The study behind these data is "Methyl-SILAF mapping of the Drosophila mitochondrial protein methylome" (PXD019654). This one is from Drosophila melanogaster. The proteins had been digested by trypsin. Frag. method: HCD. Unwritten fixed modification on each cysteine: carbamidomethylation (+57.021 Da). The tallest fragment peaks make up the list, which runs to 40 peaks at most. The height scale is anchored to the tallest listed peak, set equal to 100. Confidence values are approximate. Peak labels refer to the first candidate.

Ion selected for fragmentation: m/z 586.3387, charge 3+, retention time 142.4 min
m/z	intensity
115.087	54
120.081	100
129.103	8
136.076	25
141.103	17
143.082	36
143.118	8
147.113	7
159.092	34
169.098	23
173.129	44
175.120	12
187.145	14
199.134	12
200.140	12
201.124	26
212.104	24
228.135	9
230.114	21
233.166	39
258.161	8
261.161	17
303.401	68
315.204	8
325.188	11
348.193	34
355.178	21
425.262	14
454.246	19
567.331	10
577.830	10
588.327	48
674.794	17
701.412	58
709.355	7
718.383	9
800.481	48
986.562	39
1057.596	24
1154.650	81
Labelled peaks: 175.120 y1 +R; 425.262 y3 +HI; 588.327 y4 +Y; 701.412 y5 +L; 800.481 y6 +V; 986.562 y7 +W; 1057.596 y8 +A; 1154.650 y9 +P; 577.830 y9^2; 143.082 b2 +AA; 230.114 b3 +S; 212.104 b3-H2O; 325.188 b4-H2O; 115.087 a2; 141.103 internal PA-CO; 169.098 internal PA; 173.129 internal SL-CO; 201.124 internal SL; 233.166 internal LF-CO; 261.161 internal LF; 348.193 internal SLF; 355.178 internal PAW; 454.246 internal PAWV; 567.331 internal PAWVL; 120.081 immonium F; 136.076 immonium Y; 159.092 immonium W
Likeliest peptide: AASLFIPAWVLYHIR (almost certain)
Formula: C87H129N21O18
Monoisotopic mass: 1755.9824 Da
Share of listed intensity explained: 83%
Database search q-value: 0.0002
Precursor neutral mass: 1755.994 Da
Stretches of unproven order: L4-I6, H13-I14